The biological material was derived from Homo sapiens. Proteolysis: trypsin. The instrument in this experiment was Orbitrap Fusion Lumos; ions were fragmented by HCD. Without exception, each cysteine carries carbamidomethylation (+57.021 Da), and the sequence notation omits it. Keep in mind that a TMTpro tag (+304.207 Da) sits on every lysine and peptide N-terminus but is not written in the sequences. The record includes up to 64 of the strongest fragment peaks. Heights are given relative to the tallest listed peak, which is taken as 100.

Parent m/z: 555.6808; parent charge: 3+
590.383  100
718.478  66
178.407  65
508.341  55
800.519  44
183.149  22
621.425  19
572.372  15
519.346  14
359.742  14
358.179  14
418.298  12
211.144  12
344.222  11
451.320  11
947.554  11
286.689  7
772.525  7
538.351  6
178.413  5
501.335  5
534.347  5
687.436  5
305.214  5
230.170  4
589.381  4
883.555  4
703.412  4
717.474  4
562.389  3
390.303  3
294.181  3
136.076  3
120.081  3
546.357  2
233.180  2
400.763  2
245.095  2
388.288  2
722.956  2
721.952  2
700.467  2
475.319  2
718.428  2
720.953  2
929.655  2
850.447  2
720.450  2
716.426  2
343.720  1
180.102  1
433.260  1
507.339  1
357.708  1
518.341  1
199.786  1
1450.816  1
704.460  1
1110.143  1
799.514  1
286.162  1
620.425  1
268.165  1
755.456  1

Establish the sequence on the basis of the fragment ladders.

The neutral mass of the precursor (m/z 555.6808, 3+) is 1664.021 Da.

y series | from C-terminus | start H2O + H+ (19.018):
y1 451.320: +432.302 = K(+304.21)
y2 508.341: +57.021 = G
y3 621.425: +113.084 = L/I
y4 718.478: +97.053 = P
From the last y ion up to MH+: 946.55 = a gap, left open

Beginning at a proton (1.007), read the b ions from the N-terminus:
b1 418.298: +417.291 = L/I with the terminal +304.21
b2 519.346: +101.048 = T
b3 590.383: +71.037 = A
b4 687.436: +97.053 = P
b5 800.519: +113.083 = L/I
b6 947.554: +147.035 = M(+15.99)

Result: ITAPLM(+15.99)PLGK, 1664.019 Da (calculated). Telling L from I takes more than these masses.

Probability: 99%
Fragment matches: 451.320: y1, 508.341: y2, 621.425: y3, 718.478: y4, 359.742: y4^2, 433.260: y5^2, 418.298: b1, 519.346: b2, 590.383: b3, 687.436: b4, 800.519: b5, 947.554: b6, 700.467: y4-H2O, 501.335: b2-H2O, 572.372: b3-H2O, 883.555: b6-CH4SO, 390.303: a1, 562.389: a3, 772.525: a5, 534.347: precursor-CH4SO^3, 183.149: internal-PL-CO, 211.144: internal-PL, 245.095: internal-M(+15.99)P, 268.165: internal-PLG, 358.179: internal-PLM(+15.99), 305.214: tag ion